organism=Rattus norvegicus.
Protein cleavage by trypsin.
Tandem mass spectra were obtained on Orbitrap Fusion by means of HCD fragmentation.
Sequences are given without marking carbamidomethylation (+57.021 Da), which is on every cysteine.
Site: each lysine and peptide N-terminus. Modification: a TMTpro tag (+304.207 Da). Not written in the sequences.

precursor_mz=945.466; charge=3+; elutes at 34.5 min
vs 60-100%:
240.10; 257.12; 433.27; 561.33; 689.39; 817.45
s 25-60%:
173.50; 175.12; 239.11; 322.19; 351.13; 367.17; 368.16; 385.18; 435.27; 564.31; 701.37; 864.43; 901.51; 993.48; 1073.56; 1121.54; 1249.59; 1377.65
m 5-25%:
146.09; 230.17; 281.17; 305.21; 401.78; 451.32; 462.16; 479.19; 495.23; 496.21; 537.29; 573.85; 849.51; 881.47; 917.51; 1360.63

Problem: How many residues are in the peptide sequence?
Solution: It has 19 residues.

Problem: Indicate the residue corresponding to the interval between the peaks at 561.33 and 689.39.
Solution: The interval measures 128.06 and matches glutamine (Q), residue mass 128.06.

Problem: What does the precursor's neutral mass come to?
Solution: Mass (neutral) 2833.376 Da, computed as (m/z − 1.00728) × 3.

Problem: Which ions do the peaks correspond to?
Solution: [(175.12, "y1 +R"), (322.19, "y2 +F"), (435.27, "y3 +L"), (564.31, "y4 +E"), (701.37, "y5 +H"), (864.43, "y6 +Y"), (993.48, "y7 +E"), (1121.54, "y8 +Q"), (1249.59, "y9 +Q"), (1377.65, "y10 +Q"), (433.27, "b1 +Q"), (561.33, "b2 +Q"), (689.39, "b3 +Q"), (817.45, "b4 +Q"), (1073.56, "b6 +QQ"), (1360.63, "y10-NH3"), (257.12, "internal-QQ"), (385.18, "internal-QQQ"), (305.21, "intact tag")]

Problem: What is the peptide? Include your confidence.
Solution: QQQQQQQQQQQQEYHELFR - 0.99

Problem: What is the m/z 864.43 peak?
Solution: The peak at m/z 864.43 is y6: the last 6 residues (YHELFR), charge 1+.